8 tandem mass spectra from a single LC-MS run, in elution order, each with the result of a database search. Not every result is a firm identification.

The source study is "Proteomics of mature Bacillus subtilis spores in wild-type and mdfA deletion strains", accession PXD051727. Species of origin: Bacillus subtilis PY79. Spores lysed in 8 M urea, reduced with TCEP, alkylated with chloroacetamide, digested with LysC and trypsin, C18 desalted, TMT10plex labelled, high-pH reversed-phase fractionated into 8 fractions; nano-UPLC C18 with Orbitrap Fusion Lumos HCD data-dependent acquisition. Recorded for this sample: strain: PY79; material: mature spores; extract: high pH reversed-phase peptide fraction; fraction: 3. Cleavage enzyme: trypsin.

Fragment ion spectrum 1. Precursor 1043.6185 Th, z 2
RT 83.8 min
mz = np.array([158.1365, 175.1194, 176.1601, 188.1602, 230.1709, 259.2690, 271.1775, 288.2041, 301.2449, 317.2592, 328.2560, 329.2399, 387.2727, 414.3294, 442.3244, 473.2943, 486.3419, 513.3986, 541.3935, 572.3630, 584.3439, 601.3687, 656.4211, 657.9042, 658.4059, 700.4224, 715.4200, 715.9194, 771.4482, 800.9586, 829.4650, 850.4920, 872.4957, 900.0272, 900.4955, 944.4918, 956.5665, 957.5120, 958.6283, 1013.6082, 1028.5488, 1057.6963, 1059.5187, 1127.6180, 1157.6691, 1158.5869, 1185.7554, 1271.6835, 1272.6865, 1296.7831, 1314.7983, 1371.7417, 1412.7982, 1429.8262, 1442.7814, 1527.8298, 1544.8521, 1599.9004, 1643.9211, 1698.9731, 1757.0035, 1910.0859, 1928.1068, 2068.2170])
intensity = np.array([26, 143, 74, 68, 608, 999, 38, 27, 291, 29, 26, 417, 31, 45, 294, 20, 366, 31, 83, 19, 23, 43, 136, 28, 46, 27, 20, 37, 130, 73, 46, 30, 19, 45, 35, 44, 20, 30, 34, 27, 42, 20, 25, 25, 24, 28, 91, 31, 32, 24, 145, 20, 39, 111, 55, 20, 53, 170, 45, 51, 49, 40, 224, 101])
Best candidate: (+229.16)-VLVDDEGAVK(+229.16)DVVIR via the M+1 peak (confidence 99%)
Matched intensity: 65%
Assignments:
230.1709  cleaved tag
329.2399  b1
486.3419  y4
442.3244  b2
301.2449  a1
1599.9004  b11
1314.7983  y10
175.1194  y1
656.4211  b4
771.4482  b5
1429.8262  y11
1185.7554  y9
541.3935  b3
1544.8521  y12
1698.9731  b12
1757.0035  y14
658.4059  y10 2+ iso1
1643.9211  y13
414.3294  a2
601.3687  y5
1028.5488  b8
1412.7982  y11-NH3
271.1775  y2-NH3
715.9194  y11 2+ iso1
900.4955  b6
958.6283  y6
513.3986  a3
387.2727  y3
957.5120  b7
657.9042  y10 2+
288.2041  y2
1127.6180  b9
1296.7831  y10-H2O
584.3439  y5-NH3
1527.8298  y12-NH3
1057.6963  y7
473.2943  int(K(+229.16)D)
715.4200  y11 2+
872.4957  a6
572.3630  int(VK(+229.16)D)

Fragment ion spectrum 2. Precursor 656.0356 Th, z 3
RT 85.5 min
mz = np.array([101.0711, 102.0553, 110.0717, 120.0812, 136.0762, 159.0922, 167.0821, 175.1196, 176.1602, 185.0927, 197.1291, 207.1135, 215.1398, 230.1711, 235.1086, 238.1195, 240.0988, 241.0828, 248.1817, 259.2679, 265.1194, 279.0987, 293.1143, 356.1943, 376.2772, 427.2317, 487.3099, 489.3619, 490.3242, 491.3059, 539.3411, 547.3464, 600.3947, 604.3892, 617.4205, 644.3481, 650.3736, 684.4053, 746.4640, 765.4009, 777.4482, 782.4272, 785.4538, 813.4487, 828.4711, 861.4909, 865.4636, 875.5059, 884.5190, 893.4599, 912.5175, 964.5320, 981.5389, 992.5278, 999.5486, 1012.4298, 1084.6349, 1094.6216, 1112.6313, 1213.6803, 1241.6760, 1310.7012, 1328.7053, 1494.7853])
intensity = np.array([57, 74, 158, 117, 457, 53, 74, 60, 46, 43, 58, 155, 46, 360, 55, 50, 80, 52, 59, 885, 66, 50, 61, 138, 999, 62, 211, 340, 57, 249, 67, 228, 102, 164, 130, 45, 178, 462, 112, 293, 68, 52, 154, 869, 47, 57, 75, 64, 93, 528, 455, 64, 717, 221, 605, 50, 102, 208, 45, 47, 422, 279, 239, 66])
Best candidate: (+229.16)-SGLYDQVIEQLN(+0.98)K(+229.16) (confidence 99%)
Matched intensity: 32%
Assignments:
376.2772  y1
893.4599  b6
136.0762  immonium Y
230.1711  cleaved tag
765.4009  b5
491.3059  y2
992.5278  b7
487.3099  b3
650.3736  b4
604.3892  y3
865.4636  a6
102.0553  immonium E
964.5320  a7
861.4909  y5
101.0711  immonium Q

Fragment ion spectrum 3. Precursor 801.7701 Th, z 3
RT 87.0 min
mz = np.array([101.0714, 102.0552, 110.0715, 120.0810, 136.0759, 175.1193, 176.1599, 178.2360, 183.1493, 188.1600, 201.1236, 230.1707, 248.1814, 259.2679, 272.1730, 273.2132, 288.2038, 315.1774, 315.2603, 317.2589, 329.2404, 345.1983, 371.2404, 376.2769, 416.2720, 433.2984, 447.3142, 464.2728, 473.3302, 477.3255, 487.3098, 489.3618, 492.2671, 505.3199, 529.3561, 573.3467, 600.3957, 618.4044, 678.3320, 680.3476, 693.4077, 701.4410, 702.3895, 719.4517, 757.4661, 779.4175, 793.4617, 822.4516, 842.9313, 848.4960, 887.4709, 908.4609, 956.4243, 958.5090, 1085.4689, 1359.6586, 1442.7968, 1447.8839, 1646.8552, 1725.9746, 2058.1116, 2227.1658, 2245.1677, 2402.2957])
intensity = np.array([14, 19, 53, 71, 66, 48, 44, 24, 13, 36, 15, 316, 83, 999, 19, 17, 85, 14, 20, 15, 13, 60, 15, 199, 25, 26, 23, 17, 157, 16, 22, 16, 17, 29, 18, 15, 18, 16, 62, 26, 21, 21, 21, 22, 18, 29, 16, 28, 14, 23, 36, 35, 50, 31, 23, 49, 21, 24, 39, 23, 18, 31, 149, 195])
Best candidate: (+229.16)-N(+0.98)FAN(+0.98)YDEIK(+229.16)ETIEK(+229.16) (confidence 99%)
Matched intensity: 30%
Assignments:
230.1707  cleaved tag
376.2769  y1
120.0810  immonium F
136.0759  immonium Y
678.3320  b4
345.1983  b1
956.4243  b6
505.3199  y2
1447.8839  y8
1725.9746  y10
848.4960  y5
1085.4689  b7
487.3098  y2-H2O
719.4517  y4
701.4410  y4-H2O
102.0552  immonium E
600.3957  y3-H2O
492.2671  b2
464.2728  a2
618.4044  y3
842.9313  b10 2+

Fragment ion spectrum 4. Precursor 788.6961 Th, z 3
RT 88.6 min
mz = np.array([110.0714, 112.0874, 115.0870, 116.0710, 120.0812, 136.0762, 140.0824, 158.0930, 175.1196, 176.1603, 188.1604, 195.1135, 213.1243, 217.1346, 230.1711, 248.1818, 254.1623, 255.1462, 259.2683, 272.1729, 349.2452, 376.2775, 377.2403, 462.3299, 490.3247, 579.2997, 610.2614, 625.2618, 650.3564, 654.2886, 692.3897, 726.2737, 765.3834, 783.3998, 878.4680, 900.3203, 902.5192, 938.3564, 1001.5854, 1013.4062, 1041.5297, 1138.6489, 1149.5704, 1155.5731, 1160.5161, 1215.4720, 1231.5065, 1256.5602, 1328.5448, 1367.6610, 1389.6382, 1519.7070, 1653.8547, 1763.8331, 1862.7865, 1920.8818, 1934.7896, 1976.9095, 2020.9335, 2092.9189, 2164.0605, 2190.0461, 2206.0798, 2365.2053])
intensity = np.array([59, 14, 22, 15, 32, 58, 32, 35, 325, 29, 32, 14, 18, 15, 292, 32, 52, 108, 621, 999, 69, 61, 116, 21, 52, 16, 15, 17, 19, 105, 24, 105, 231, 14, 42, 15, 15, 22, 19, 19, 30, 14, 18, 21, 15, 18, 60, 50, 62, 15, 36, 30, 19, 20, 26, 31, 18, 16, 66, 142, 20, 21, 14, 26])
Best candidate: (+229.16)-FIC(+57.02)DIYNPDGTPFEGDPR + a sodium ion in place of a proton (+21.982 Da) (site open) (confidence 90%)
Assignments:
272.1729  y2
175.1196  y1
230.1711  cleaved tag
765.3834  b4
2092.9189  b16
377.2403  b1
255.1462  y2-NH3
349.2452  a1
136.0762  immonium Y
254.1623  y2-H2O
490.3247  b2
878.4680  b5
1389.6382  b9
158.0930  y1-NH3
120.0812  immonium F
1920.8818  b14
1041.5297  b6
1155.5731  b7
462.3299  a2
650.3564  b3
112.0874  immonium R-NH3

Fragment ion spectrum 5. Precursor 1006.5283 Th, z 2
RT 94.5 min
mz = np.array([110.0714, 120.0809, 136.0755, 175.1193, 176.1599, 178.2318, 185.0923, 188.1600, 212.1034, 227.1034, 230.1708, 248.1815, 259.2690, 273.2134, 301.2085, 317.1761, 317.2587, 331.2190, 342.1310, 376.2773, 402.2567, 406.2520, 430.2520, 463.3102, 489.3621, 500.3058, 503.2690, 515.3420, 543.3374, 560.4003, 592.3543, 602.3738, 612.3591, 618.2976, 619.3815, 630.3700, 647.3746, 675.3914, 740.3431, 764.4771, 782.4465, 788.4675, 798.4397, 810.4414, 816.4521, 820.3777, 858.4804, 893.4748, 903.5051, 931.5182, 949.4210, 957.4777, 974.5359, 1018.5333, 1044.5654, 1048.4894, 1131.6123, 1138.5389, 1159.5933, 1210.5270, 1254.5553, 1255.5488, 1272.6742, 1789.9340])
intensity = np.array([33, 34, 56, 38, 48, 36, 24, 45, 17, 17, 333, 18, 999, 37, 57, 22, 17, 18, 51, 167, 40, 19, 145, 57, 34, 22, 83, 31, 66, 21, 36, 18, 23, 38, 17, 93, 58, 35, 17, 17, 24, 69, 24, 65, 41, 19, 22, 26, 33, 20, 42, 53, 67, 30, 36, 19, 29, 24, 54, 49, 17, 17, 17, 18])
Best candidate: (+229.16)-AELSWLDDLM(+15.99)ESK(+229.16) via the M+1 peak (confidence 99%)
Matched intensity: 37%
Assignments:
230.1708  cleaved tag
376.2773  y1
430.2520  b2
630.3700  b4
543.3374  b3
463.3102  y2
301.2085  b1
1159.5933  b8
816.4521  b5
402.2567  a2
273.2134  a1
1044.5654  b7
592.3543  y3
675.3914  y4-CH4SO
903.5051  y6-CH4SO
515.3420  a3
1018.5333  y7-CH4SO
1131.6123  y8-CH4SO
798.4397  b5-H2O
612.3591  b4-H2O
602.3738  a4
1272.6742  b9

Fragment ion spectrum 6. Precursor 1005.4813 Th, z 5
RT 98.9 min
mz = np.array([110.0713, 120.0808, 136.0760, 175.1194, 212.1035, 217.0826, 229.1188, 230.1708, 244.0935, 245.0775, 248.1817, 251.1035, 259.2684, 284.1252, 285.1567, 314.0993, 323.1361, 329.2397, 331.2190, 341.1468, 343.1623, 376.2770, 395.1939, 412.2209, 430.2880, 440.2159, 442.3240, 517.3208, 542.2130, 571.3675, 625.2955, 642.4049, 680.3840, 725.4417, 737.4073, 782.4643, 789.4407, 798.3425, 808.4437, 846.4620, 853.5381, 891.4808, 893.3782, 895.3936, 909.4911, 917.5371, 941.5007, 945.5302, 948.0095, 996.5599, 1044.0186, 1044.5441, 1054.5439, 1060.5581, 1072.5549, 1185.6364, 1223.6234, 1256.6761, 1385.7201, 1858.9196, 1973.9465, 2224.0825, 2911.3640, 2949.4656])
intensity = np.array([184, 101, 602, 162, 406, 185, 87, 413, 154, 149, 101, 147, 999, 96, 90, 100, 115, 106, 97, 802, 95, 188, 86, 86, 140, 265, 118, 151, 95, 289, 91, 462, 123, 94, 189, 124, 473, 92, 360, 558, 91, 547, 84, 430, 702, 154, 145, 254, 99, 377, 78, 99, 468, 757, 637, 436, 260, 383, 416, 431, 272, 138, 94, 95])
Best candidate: (+229.16)-VLEAM(+15.99)GVDYIDESEVLTPADEEFHLN(+0.98)K(+229.16)NEYTVPFVC(+57.02)GC(+57.02)R via the M+2 peak (confidence 80%); (+229.16)-VLEAM(+15.99)GVDYIDESEVLTPADEEFHLNK(+229.16)N(+0.98)EYTVPFVC(+57.02)GC(+57.02)R via the M+2 peak (confidence 10%)
Assignments for the leading candidate:
1060.5581  b8
136.0760  immonium Y
846.4620  b6
789.4407  b5
642.4049  b4
1858.9196  y13
895.3936  y7
230.1708  cleaved tag
996.5599  b8-CH4SO
571.3675  b3
1973.9465  y14
1223.6234  b9
945.5302  b7
110.0713  immonium H
175.1194  y1
917.5371  a7
2224.0825  y16
782.4643  b6-CH4SO
442.3240  b2
329.2397  b1
120.0808  immonium F
284.1252  int(PAD)
542.2130  int(PADEE)
725.4417  b5-CH4SO
798.3425  y6
1044.0186  y15 2+

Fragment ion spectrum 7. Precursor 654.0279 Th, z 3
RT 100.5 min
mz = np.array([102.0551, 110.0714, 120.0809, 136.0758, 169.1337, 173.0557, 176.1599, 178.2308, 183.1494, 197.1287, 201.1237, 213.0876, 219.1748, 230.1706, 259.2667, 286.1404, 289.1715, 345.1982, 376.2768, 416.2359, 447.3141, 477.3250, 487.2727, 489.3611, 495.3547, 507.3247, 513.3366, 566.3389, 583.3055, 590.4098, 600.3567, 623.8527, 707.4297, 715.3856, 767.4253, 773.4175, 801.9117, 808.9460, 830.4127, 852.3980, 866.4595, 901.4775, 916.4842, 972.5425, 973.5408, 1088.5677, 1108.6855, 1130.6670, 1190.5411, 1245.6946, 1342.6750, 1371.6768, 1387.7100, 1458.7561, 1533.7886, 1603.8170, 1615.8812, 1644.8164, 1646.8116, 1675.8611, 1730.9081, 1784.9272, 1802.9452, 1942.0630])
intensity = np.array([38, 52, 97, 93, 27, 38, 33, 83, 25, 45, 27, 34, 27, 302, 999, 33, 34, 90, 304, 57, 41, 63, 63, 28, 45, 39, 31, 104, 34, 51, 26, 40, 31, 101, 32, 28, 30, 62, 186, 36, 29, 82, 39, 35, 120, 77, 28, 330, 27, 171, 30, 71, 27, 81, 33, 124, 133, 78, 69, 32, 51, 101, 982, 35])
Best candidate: (+229.16)-DAALDDLYLELTK(+229.16) with a sodium ion in place of a proton (+21.982 Da); the site is not settled (confidence 90%)
Assignments:
1130.6670  y7
376.2768  y1
230.1706  cleaved tag
830.4127  b6
1245.6946  y8
1615.8812  y12
715.3856  b5
136.0758  immonium Y
345.1982  b1
477.3250  y2
487.2727  b3
416.2359  b2
590.4098  y3
600.3567  b4

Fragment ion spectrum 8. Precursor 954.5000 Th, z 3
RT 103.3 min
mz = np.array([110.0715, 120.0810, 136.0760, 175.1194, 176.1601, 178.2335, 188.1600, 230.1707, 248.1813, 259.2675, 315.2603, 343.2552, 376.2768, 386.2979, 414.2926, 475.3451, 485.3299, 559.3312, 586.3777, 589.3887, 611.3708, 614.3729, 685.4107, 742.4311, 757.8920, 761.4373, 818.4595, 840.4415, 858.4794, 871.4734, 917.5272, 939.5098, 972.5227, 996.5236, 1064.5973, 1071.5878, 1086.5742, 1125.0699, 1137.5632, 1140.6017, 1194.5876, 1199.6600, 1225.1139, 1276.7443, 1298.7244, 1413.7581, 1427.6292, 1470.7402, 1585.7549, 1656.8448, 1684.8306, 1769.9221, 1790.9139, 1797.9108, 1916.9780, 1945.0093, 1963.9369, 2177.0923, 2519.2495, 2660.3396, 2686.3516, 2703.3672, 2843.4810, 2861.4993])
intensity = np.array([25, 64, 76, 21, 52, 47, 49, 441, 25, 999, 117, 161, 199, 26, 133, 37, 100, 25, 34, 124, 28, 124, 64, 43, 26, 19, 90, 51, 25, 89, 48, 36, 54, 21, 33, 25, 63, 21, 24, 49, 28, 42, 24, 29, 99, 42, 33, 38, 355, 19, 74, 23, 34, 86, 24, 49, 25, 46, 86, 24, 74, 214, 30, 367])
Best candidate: (+229.16)-LAAEAGETVTFEDVLFVGGDNVK(+229.16) and a sodium ion in place of a proton (+21.982 Da), position not fixed by the fragments (confidence 90%)
Assignments:
230.1707  cleaved tag
2861.4993  precursor
1585.7549  b13
376.2768  y1
343.2552  b1
414.2926  b2
614.3729  b4
589.3887  y3
315.2603  a1
485.3299  b3
818.4595  y6
871.4734  b7
2519.2495  y22
1797.9108  b15
1684.8306  b14
685.4107  b5
120.0810  immonium F
972.5227  b8
917.5272  y7
2177.0923  y18
742.4311  b6
1413.7581  y11
475.3451  y2
1790.9139  y14
586.3777  a4
1064.5973  y8
1276.7443  y10
386.2979  a2
1071.5878  b9
1769.9221  a15
761.4373  y5